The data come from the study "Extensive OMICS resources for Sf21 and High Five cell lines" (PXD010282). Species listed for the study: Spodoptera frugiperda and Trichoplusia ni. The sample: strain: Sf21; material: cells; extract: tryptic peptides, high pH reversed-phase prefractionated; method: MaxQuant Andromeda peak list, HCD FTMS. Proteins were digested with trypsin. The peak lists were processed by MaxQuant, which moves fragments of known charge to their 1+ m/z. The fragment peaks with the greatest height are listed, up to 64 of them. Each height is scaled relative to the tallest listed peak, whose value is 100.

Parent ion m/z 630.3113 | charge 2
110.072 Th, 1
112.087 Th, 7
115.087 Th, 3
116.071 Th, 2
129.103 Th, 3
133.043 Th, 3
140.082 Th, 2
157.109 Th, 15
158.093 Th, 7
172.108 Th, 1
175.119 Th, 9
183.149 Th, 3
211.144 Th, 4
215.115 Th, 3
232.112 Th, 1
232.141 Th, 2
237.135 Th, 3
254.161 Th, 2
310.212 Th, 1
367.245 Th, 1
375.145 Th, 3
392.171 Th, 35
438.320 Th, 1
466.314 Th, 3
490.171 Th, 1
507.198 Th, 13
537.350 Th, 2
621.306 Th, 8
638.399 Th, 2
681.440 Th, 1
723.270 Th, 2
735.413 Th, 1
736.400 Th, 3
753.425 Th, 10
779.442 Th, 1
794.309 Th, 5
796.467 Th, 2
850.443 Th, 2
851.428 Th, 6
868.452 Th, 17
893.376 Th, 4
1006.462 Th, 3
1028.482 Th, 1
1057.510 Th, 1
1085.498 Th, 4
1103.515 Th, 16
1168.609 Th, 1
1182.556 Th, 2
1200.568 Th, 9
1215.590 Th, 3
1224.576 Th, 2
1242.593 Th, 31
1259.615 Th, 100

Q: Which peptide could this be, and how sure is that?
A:
1. RPLVATDDC(cam)GR (almost certain, 99%)

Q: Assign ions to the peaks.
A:
112.087 → immonium R-NH3
133.043 → immonium C(cam)
157.109 → y1-H2O
158.093 → y1-NH3
175.119 → y1
183.149 → int PL-CO
211.144 → int PL
215.115 → y2-NH3
232.141 → y2
237.135 → b2-NH3
254.161 → b2
310.212 → int PLV
367.245 → b3
375.145 → y3-NH3
392.171 → y3
438.320 → a4
466.314 → b4
490.171 → y4-NH3
507.198 → y4
537.350 → b5
621.306 → precursor-H2O²⁺
638.399 → b6
723.270 → y6
735.413 → b7-H2O
736.400 → b7-NH3
753.425 → b7
794.309 → y7
850.443 → b8-H2O
851.428 → b8-NH3
868.452 → b8
893.376 → y8
1006.462 → y9
1028.482 → b9
1057.510 → a10
1085.498 → b10
1103.515 → y10
1259.615 → precursor

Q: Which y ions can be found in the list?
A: y1, y2, y3, y4, y6, y7, y8, y9 and y10.

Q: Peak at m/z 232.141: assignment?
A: Identity of m/z 232.141: y2 - the last 2 residues (GR), charge 1+.